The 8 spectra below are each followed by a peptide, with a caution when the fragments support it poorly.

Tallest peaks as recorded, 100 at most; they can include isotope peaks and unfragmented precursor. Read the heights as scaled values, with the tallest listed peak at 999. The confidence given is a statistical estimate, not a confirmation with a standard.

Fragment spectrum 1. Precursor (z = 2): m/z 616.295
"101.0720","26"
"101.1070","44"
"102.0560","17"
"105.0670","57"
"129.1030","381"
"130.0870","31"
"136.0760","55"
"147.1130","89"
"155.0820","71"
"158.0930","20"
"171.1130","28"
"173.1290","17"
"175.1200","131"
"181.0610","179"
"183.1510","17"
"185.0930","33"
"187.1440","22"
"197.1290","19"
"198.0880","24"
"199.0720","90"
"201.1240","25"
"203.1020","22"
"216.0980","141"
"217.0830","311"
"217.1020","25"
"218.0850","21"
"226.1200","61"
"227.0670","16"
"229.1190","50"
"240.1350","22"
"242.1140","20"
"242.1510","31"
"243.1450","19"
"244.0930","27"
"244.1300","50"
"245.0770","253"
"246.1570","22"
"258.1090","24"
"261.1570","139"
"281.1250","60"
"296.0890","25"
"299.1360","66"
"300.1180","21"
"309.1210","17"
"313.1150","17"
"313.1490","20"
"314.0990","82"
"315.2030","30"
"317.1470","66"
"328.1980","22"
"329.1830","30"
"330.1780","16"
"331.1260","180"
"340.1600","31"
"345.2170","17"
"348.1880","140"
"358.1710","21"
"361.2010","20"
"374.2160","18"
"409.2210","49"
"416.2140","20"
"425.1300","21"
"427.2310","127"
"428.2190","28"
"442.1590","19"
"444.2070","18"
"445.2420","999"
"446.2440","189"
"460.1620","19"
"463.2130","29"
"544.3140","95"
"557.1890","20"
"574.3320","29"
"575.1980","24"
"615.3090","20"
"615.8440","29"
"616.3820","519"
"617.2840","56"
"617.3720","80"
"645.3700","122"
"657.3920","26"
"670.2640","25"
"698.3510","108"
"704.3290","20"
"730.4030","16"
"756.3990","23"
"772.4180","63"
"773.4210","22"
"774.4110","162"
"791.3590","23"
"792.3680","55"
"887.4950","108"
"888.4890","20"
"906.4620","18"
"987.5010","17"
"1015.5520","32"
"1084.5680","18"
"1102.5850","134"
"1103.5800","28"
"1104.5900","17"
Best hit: DESQDLVPSNK
Assignment confidence: 99%
Molecular formula: C50H82N14O22
Fragment ions:
- y4, 445.2420
- y1-H2O, 129.1030
- a2, 217.0830
- b2, 245.0770
- y4 M+1, 446.2440
- int SQD, 331.1260
- int SQ, 216.0980
- y3, 348.1880
- y2, 261.1570
- y4-H2O, 427.2310
- y5, 544.3140
- y1, 147.1130
- b3-H2O, 314.0990
- int PSN, 299.1360
- y7, 772.4180
- int PSN-H2O, 281.1250
- y2-NH3, 244.1300
- int DL, 229.1190
- immonium K, 101.1070
- int PS, 185.0930
- y1-NH3, 130.0870
- y4-NH3, 428.2190
- int QD, 244.0930
- immonium Q, 101.0720
- y6, 657.3920
- int DL-CO, 201.1240
- b6-H2O, 670.2640
- int SQ M+1, 217.1020
- b5, 575.1980
- int SQ-H2O, 198.0880
- y7 M+1, 773.4210
- a2 M+1, 218.0850
- b5-H2O, 557.1890
- b4, 460.1620
- y2-H2O, 243.1450
- b4-H2O, 442.1590
- int VP, 197.1290
- int SQDL, 444.2070
- int SQD-H2O, 313.1150
- immonium E, 102.0560
- y9, 987.5010
- y3-H2O, 330.1780
- b2-H2O, 227.0670

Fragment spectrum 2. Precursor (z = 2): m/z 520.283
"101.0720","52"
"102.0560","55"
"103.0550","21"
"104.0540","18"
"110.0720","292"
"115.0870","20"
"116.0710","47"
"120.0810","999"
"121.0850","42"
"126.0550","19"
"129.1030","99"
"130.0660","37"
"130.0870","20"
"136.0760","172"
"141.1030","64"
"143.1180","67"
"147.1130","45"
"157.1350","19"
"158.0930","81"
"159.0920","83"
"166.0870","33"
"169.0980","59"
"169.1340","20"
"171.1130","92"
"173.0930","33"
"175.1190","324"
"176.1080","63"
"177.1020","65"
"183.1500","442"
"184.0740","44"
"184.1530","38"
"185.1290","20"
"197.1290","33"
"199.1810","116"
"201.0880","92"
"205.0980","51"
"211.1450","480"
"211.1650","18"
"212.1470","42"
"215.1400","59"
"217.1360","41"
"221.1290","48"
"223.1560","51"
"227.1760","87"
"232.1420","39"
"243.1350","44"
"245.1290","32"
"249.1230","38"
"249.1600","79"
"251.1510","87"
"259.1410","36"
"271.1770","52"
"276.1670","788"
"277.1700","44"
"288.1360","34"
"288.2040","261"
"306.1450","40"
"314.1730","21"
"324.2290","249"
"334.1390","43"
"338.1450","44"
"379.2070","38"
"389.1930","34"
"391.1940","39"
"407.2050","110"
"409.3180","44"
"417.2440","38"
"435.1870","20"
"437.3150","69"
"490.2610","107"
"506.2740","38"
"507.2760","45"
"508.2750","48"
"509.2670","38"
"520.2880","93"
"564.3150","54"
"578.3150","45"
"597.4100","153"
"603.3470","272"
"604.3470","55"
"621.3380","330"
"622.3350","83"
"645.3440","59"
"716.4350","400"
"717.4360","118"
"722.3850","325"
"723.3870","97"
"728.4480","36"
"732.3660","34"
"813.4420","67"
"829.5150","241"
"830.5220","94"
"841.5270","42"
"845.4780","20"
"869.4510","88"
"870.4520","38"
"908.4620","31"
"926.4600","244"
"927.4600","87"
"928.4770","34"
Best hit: LGFTGFEIR
Assignment confidence: 99%
Molecular formula: C49H74N12O13
Fragment ions:
- immonium F, 120.0810
- y5, 621.3380
- y6, 722.3850
- y1, 175.1190
- y2, 288.2040
- y6 M+1, 723.3870
- b2, 171.1130
- y7, 869.4510
- y1-NH3, 158.0930
- a2, 143.1180
- immonium E, 102.0560
- y4, 564.3150
- y2-NH3, 271.1770
- int GFE, 334.1390
- immonium F M+1, 121.0850
- int GFT, 306.1450
- y7 M+1, 870.4520
- y3, 417.2440
- int GFT-H2O, 288.1360
- y8-H2O, 908.4620
- int TGFE, 435.1870

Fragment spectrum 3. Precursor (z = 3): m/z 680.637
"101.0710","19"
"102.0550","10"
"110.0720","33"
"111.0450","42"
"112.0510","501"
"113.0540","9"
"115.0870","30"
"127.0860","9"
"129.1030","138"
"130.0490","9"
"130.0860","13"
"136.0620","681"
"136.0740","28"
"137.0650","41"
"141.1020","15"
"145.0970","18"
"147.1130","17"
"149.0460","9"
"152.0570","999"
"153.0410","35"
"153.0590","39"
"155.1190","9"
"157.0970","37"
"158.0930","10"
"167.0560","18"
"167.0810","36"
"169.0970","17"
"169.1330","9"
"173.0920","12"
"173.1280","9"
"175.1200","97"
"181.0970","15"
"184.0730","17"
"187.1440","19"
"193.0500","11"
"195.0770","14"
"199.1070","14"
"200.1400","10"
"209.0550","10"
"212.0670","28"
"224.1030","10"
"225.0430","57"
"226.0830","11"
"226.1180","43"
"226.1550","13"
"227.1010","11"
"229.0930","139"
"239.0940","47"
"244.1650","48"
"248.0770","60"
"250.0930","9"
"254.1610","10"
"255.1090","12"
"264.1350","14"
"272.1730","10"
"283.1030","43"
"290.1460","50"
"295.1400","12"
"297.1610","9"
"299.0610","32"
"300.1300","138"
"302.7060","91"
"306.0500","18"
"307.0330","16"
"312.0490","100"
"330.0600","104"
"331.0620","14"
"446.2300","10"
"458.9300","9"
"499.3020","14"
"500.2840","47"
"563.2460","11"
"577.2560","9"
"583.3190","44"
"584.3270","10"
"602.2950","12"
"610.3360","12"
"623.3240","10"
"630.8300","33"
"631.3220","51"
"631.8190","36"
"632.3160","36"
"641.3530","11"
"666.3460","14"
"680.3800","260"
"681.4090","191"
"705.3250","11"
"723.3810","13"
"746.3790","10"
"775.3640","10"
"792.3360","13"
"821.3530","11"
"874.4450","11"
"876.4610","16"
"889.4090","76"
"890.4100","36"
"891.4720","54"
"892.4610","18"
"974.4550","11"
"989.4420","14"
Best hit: VGSSEEGS[+79.9663]PLKPSGAATDDR
Assignment confidence: 65%
Not ruled out: VGS[+79.9663]SEEGSPLKPSGAATDDR (15%); VGSS[+79.9663]EEGSPLKPSGAATDDR (10%)
The doubt is over which residue is modified.
Fragment ions for the first candidate:
- a2, 129.1030
- y1, 175.1200
- y9, 889.4090
- y2, 290.1460
- b3-H2O, 226.1180
- b2, 157.0970
- y9 M+1, 890.4100
- y8, 792.3360
- y7, 705.3250
- immonium E, 102.0550
- y1-NH3, 158.0930
- y5, 577.2560

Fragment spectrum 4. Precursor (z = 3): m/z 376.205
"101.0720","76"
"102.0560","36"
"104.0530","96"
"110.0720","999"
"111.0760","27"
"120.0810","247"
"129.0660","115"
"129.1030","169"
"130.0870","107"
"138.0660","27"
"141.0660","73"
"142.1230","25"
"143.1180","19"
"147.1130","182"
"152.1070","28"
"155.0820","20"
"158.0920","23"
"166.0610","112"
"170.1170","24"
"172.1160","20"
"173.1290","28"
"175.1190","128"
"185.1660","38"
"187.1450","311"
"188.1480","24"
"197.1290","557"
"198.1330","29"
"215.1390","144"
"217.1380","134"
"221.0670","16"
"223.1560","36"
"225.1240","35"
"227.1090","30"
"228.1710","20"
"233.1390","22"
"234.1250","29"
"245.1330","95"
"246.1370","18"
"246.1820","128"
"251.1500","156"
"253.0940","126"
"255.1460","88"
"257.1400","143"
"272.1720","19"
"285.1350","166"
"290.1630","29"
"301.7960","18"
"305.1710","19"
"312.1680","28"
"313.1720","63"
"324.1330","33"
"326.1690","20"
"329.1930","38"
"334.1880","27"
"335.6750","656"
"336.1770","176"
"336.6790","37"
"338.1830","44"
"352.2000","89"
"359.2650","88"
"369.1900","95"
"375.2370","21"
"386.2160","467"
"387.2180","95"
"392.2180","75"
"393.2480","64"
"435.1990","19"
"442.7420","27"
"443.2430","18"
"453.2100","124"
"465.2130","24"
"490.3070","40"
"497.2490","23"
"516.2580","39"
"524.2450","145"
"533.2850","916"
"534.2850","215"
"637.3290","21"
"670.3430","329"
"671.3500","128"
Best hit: ELTIHFGGPR
Assignment confidence: 99%
Molecular formula: C51H79N15O14
Fragment ions:
- immonium H, 110.0720
- y5, 533.2850
- y6 2+, 335.6750
- y4, 386.2160
- y6, 670.3430
- immonium F, 120.0810
- y5 M+1, 534.2850
- y6 2+ M+1, 336.1770
- int HF, 285.1350
- int IH, 251.1500
- a2, 215.1390
- int HF-CO, 257.1400
- y6 M+1, 671.3500
- y1, 175.1190
- y4 M+1, 387.2180
- y4-NH3, 369.1900
- int TIH, 352.2000
- y2-NH3, 255.1460
- y7 2+, 392.2180
- y5-NH3, 516.2580
- y3, 329.1930
- y6 2+ M+2, 336.6790
- a1, 102.0560
- int IH-CO, 223.1560
- b2-H2O, 225.1240
- y3-NH3, 312.1680
- immonium H M+1, 111.0760
- y8 2+, 442.7420
- int TIH-H2O, 334.1880
- y1-NH3, 158.0920
- b3-H2O, 326.1690
- int GP, 155.0820
- y2, 272.1720
- y8 2+ M+1, 443.2430

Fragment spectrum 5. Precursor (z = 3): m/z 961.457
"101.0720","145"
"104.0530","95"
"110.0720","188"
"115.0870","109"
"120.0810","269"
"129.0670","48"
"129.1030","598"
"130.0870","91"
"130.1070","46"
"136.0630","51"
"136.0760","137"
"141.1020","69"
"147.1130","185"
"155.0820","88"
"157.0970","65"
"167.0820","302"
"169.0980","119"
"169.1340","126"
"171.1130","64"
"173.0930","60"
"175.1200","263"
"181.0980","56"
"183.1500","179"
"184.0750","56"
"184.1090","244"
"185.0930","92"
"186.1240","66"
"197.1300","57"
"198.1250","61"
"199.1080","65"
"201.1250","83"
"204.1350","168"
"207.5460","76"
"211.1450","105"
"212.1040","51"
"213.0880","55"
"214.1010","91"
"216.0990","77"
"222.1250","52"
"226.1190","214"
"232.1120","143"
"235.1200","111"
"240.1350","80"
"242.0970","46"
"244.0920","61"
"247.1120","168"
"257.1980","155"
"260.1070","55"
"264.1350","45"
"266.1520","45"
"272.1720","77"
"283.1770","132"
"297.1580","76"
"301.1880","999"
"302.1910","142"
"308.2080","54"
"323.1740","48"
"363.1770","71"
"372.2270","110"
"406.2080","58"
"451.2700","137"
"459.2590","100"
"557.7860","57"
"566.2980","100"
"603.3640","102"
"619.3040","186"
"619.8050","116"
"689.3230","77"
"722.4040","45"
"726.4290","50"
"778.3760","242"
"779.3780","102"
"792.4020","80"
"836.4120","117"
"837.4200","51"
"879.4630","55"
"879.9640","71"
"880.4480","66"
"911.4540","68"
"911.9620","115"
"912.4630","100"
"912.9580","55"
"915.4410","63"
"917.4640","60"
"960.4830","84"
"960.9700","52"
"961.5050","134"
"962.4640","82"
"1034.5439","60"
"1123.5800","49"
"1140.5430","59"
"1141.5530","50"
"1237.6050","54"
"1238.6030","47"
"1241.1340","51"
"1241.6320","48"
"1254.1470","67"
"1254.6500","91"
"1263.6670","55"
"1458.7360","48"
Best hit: QMPILRPPTQTGGTS[+79.9663]PPQHPDDIYR
Assignment confidence: 45%
Not ruled out: QMPILRPPT[+79.9663]QTGGTSPPQHPDDIYR (25%); QMPILRPPTQT[+79.9663]GGTSPPQHPDDIYR (10%); QMPILRPPTQTGGT[+79.9663]SPPQHPDDIYR (5%)
The doubt is over which residue is modified.
Fragment ions for the first candidate:
- y1, 175.1200
- y6, 778.3760
- immonium H, 110.0720
- y10 2+, 619.3040
- a1, 101.0720
- a2, 232.1120
- immonium Y, 136.0760
- y3, 451.2700
- y10 2+ M+1, 619.8050
- b17-H2O 2+ M+1, 911.9620
- y6 M+1, 779.3780
- y4, 566.2980
- b17-H2O 2+ M+2, 912.4630
- immonium M, 104.0530
- int TGG, 216.0990
- int PQH, 363.1770
- b17-H2O 2+, 911.4540
- y7, 915.4410
- y9, 1140.5430
- b2, 260.1070
- b17-H2O 2+ M+3, 912.9580
- y10, 1237.6050
- y9 M+1, 1141.5530
- int PPQ, 323.1740
- y10 M+1, 1238.6030
- b2-H2O, 242.0970
- b6-NH3, 722.4040

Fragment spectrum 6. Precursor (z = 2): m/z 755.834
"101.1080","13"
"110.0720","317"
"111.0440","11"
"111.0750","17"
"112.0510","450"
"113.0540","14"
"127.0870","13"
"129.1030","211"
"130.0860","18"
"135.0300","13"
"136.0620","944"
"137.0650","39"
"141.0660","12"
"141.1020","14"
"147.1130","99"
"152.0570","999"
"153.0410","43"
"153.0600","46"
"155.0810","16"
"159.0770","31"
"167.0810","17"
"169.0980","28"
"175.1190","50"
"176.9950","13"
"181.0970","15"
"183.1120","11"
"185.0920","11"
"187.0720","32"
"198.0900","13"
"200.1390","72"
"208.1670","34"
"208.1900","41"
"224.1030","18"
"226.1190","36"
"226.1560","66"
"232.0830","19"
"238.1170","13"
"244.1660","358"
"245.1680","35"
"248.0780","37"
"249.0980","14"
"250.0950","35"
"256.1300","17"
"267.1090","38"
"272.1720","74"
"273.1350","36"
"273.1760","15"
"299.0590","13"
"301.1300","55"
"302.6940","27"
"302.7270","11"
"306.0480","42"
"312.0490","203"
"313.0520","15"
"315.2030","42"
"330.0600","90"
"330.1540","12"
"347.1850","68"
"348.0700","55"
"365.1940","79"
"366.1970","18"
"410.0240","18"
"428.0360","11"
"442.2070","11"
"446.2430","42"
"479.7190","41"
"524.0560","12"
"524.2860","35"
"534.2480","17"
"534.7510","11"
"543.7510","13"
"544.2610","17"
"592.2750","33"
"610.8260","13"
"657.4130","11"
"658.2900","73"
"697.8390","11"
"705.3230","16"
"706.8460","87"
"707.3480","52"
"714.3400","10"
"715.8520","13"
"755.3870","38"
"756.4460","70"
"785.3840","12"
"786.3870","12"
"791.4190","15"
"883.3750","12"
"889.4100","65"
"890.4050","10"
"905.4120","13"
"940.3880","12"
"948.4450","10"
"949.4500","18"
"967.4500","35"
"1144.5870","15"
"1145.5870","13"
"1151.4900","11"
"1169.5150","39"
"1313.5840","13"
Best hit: KTGPAS[+79.9663]PSGSDMAPK
Assignment confidence: 98%
Molecular formula: C59H100N17O25PS
Fragment ions:
- y2, 244.1660
- y1-H2O, 129.1030
- y1, 147.1130
- p-H3PO4 2+, 706.8460
- y2-H2O, 226.1560
- y9, 889.4100
- p-H3PO4 2+ M+1, 707.3480
- y3, 315.2030
- y4, 446.2430
- y10-H3PO4 2+, 479.7190
- b6-H3PO4, 524.2860
- y2 M+1, 245.1680
- b11-H3PO4, 967.4500
- y13-H3PO4 2+, 592.2750
- y1-NH3, 130.0860
- y7, 705.3230
- a1, 101.1080

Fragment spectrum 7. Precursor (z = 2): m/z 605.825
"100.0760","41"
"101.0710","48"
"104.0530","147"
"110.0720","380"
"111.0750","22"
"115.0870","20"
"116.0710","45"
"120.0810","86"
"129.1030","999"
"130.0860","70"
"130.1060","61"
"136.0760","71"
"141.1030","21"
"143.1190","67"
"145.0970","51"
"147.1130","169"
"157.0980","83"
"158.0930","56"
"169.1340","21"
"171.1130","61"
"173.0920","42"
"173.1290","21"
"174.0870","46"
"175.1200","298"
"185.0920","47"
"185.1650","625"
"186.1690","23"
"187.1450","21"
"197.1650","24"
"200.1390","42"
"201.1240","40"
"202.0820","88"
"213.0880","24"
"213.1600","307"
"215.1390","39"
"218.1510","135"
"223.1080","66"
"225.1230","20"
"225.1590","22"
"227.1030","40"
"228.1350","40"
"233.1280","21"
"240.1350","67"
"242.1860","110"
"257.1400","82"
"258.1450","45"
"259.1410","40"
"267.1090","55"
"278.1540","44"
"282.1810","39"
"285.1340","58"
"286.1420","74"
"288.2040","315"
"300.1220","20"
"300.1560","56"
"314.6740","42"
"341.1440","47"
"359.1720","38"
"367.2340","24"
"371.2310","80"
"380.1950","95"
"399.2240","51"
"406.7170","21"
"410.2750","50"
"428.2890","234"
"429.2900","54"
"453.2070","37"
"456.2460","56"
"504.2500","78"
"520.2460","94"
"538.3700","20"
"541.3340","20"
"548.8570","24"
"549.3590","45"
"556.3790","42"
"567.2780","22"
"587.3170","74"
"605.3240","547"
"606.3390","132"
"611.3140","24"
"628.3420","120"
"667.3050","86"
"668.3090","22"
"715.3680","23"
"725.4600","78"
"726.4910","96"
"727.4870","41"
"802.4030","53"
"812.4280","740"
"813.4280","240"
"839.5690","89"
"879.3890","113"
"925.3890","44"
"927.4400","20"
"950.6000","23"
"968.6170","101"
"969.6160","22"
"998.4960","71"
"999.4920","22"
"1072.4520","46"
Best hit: IVADPSPQDIR
Assignment confidence: 99%
Molecular formula: C52H87N15O18
Fragment ions:
- y7, 812.4280
- a2, 185.1650
- y2, 288.2040
- b2, 213.1600
- y1, 175.1200
- y7 M+1, 813.4280
- y5, 628.3420
- a4, 371.2310
- int VAD, 286.1420
- y9, 998.4960
- y1-NH3, 158.0930
- b4, 399.2240
- immonium Q, 101.0710
- int PQD, 341.1440
- y5 2+, 314.6740
- y5-NH3, 611.3140
- y6, 715.3680
- a2 M+1, 186.1690
- y9 M+1, 999.4920
- y7 2+, 406.7170
- int DPS, 300.1220

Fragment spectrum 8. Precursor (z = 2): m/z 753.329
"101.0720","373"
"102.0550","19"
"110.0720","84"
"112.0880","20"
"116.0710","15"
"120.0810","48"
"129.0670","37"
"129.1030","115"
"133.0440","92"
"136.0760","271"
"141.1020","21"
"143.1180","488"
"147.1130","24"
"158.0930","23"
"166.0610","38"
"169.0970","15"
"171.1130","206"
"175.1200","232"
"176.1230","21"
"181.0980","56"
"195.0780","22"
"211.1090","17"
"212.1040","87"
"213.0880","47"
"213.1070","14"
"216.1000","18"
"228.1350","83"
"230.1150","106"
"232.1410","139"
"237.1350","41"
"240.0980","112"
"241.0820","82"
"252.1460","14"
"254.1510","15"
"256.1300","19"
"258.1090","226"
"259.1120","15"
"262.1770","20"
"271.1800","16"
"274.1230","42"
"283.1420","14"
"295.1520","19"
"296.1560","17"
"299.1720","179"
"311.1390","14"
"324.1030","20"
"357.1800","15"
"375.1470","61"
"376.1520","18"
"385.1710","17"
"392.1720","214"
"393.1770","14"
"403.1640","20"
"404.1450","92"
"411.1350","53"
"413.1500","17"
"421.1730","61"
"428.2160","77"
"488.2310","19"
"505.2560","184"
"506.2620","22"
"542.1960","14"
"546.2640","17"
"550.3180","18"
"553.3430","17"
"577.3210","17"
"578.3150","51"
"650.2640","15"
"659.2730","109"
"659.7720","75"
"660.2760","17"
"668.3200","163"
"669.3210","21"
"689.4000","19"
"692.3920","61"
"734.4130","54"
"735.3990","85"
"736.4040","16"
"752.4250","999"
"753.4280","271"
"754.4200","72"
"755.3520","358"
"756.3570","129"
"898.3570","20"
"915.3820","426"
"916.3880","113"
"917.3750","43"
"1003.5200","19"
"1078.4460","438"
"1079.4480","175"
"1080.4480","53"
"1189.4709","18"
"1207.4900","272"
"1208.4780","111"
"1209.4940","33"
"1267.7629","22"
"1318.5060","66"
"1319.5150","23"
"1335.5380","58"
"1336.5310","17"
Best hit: AVQEYC[+57.0215]SYLC[+57.0215]GR
Assignment confidence: 99%
Molecular formula: C63H96N18O21S2
Fragment ions:
- a2, 143.1180
- y8, 1078.4460
- y7, 915.3820
- immonium Q, 101.0720
- y6, 755.3520
- y9, 1207.4900
- immonium Y, 136.0760
- y1, 175.1200
- int QE, 258.1090
- y3, 392.1720
- b2, 171.1130
- y4, 505.2560
- b3, 299.1720
- y8 M+1, 1079.4480
- y5, 668.3200
- y2, 232.1410
- y6 M+1, 756.3570
- y7 M+1, 916.3880
- int QE-H2O, 240.0980
- y10-H2O 2+, 659.2730
- int QE-CO, 230.1150
- immonium C(cam), 133.0440
- int VQ, 228.1350
- b4, 428.2160
- y10-H2O 2+ M+1, 659.7720
- int QEY, 421.1730
- y3-NH3, 375.1470
- y10, 1335.5380
- int YC[+57.0215]S, 411.1350
- y8 M+2, 1080.4480
- int LC[+57.0215], 274.1230
- y1-NH3, 158.0930
- y4 M+1, 506.2620
- y5 M+1, 669.3210
- y1 M+1, 176.1230
- int YC[+57.0215], 324.1030
- int QEY-H2O, 403.1640
- y7-NH3, 898.3570
- immonium R-NH3, 112.0880
- immonium E, 102.0550
- y4-NH3, 488.2310
- y9-H2O, 1189.4709
- y3-NH3 M+1, 376.1520
- y10-H2O 2+ M+2, 660.2760
- y10 M+1, 1336.5310
- a3, 271.1800
- int VQE, 357.1800
- int QE M+1, 259.1120
- y3 M+1, 393.1770

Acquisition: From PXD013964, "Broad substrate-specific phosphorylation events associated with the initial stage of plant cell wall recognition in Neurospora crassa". The sample was taken from Neurospora crassa. Protease used: trypsin. For these measurements the instrument was Q Exactive.